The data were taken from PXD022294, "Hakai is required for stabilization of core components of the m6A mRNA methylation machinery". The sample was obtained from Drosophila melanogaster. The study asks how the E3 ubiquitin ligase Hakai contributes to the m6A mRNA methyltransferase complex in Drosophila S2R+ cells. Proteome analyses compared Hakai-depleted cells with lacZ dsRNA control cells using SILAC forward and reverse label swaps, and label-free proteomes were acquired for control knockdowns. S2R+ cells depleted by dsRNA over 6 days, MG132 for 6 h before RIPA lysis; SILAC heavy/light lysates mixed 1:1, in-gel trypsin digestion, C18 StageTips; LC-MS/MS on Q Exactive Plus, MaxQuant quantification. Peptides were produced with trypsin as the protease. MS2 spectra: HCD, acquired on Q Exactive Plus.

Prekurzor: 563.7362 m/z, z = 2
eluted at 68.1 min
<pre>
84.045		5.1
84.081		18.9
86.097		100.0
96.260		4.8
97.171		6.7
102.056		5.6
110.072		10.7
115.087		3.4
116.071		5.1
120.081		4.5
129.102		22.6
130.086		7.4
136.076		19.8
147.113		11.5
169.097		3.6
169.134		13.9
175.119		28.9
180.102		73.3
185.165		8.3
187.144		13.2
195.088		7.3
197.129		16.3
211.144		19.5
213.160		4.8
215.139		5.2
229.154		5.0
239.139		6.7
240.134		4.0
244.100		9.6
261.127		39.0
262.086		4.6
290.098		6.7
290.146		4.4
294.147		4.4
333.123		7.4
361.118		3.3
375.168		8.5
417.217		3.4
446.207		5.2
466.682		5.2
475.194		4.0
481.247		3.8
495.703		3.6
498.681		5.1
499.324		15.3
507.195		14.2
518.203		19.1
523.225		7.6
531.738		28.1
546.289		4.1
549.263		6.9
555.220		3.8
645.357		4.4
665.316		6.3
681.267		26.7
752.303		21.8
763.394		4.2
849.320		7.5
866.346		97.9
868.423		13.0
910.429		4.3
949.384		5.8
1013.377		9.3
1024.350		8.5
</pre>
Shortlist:
1) LM[+15.9949]NAYC[+125.0477]DR 0.99
Chemical formula: C46H71N13O16S2
Monoisotopic mass: 1125.4583 Da
Precursor error: -0.4 ppm
Explained intensity: 55%
Bonds covered: 7 of 7
Source protein: Small ubiquitin-related modifier (Sumo, O97102)
Residues: 38-45
Taxon: Drosophila melanogaster
Observed mass: 1125.458 Da
Peak labels: 175.12 = y1, 290.15 = y2, 518.20 = y3, 681.27 = y4, 752.30 = y5, 866.35 = y6, 1013.38 = y7, 507.20 = y7^2, 261.13 = b2, 375.17 = b3, 446.21 = b4, 849.32 = y6-NH3, 949.38 = y7-CH4SO, 475.19 = y7-CH4SO^2, 498.68 = y7-NH3^2, 197.13 = b2-CH4SO, 531.74 = parent-CH4SO^2, 555.22 = parent-NH3^2, 262.09 = internal-M[+15.9949]N, 333.12 = internal-M[+15.9949]NA, 86.10 = L/I immonium, 136.08 = Y immonium